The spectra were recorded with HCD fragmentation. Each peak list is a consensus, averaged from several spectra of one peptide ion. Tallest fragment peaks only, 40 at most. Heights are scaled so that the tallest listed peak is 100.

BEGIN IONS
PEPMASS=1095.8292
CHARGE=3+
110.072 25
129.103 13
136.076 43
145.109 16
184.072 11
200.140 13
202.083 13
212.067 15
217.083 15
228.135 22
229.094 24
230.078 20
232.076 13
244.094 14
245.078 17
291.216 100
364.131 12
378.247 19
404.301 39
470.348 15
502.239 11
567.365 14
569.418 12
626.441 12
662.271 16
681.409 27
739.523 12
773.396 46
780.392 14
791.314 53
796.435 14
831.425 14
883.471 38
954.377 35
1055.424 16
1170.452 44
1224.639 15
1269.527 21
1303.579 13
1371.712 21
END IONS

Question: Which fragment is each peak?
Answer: y1 +K(+144.10) at 291.22; y2 +I at 404.30; y3 +Y at 567.37; y4 +N at 681.41; y5 +D at 796.44; y6 +S at 883.47; y9 +NNL at 1224.64; y10 +F at 1371.71; b3 +(+144.10)-ENN at 502.24; b4 +C(+57.02) at 662.27; b5 +E at 791.31; b6 +Y at 954.38; b7 +T at 1055.42; b8 +D at 1170.45; b9 +V at 1269.53; internal-SN-H2O at 184.07; internal-NL-CO at 200.14; internal-SN at 202.08; internal-TD at 217.08; internal-NL at 228.14; internal-NN at 229.09; internal-DN at 230.08; internal-DE at 245.08; immonium Y at 136.08; cleaved tag at 145.11

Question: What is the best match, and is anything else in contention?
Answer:
#1 (+144.10)-ENNC(+57.02)EYTDVDETSNVFNNLSDNYIK(+144.10) (confidence 99%)

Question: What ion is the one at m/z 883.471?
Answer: The ion y6 gives the peak at m/z 883.471; it corresponds to the last 6 residues (SDNYIK), charge 1+.

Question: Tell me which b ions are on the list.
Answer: b3, b4, b5, b6, b7, b8 and b9.

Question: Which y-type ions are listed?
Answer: y1, y2, y3, y4, y5, y6, y9 and y10.